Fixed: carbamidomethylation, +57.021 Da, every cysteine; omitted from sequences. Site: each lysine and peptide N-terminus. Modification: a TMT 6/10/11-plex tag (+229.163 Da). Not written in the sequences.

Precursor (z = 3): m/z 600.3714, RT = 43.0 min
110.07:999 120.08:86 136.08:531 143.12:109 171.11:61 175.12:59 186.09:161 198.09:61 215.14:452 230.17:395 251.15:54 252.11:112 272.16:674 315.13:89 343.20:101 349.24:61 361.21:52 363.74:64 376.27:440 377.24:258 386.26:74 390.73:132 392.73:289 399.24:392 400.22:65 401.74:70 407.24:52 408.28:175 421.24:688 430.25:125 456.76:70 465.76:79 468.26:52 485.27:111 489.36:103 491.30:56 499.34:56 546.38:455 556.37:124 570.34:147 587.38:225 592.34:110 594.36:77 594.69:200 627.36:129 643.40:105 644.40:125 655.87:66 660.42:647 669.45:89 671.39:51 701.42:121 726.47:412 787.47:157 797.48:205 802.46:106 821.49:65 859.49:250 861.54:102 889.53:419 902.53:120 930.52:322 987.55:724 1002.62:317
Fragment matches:
y(1) 376.27
y(2) 489.36
y(3) 546.38
y(4) 660.42
y(5) 797.48
y(5)^2 399.24
b(2) 386.26
b(3) 499.34
b(4) 556.37
b(5) 669.45
b(6) 726.47
b(7) 889.53
b(8) 1002.62
b(9)^2 570.34
b(10)^2 627.36
b(11)^2 655.87
y(4)-17 643.40
y(5)-17^2 390.73
a(7) 861.54
p-18^3 594.36
p-17^3 594.69
internal LG-28 143.12
internal LG 171.11
internal LH 251.15
internal HN 252.11
imm. H 110.07
imm. Y 136.08
cleaved tag 230.17
ID: GVLGLGYLHNGLK, very strong
Modifications: only the fixed ones
Formula: C78[13C]8H141N19[15N]2O20
Matched intensity: 52%
Protein: C4-dicarboxylate ABC transporter (DQK91_02275, A0A6P1ZQB6)
Protein's organism: Oceanidesulfovibrio marinus
Neutral mass: 1798.092 Da
Stretches of unproven order: G1-V2

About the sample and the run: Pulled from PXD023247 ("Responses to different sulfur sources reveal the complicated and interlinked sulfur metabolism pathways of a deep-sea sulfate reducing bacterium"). The biological source of the sample is Oceanidesulfovibrio marinus. Sample details: run type: fraction series; strain: CS1; material: cells. Digestion: trypsin. Acquisition details: instrument Q Exactive Plus, fragmentation HCD.